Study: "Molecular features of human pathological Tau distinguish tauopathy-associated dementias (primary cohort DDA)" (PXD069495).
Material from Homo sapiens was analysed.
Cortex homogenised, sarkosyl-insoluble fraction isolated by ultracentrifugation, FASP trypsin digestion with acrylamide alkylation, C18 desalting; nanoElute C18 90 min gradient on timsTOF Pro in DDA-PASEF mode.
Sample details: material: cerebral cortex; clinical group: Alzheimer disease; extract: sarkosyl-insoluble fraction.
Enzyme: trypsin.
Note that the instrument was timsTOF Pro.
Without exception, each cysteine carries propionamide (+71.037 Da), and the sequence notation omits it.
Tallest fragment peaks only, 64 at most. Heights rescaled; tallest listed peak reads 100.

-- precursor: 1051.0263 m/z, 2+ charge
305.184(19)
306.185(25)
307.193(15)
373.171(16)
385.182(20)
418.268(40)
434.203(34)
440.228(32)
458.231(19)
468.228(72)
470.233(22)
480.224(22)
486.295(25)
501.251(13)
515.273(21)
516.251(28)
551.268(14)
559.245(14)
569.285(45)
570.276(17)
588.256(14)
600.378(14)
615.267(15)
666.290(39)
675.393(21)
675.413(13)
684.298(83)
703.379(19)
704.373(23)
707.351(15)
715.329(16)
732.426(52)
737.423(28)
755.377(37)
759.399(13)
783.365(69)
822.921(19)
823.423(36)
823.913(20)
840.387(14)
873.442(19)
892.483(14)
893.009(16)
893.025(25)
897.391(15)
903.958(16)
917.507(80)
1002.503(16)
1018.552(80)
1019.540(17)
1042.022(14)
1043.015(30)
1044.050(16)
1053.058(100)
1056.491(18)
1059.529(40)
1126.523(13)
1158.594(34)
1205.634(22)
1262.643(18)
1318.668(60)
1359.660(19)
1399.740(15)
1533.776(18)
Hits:
1) [-18.0106]-EIGWTDVGGWTGQGGSILGTK	moderate, 75%
Peak labels:
| m/z | ion |
|---|---|
| 305.184 | y3 |
| 373.171 | internal TDVG |
| 418.268 | y4 |
| 440.228 | a4 |
| 468.228 | b4 |
| 551.268 | b5-H2O |
| 600.378 | y6-H2O |
| 666.290 | b6-H2O |
| 675.413 | y7 |
| 684.298 | b6 |
| 732.426 | y8 |
| 755.377 | a7 |
| 783.365 | b7 |
| 840.387 | b8 |
| 917.507 | y10 |
| 1018.552 | y11 |
| 1042.022 | precursor-H2O²⁺ |
| 1318.668 | y14 |
| 1399.740 | y15-H2O |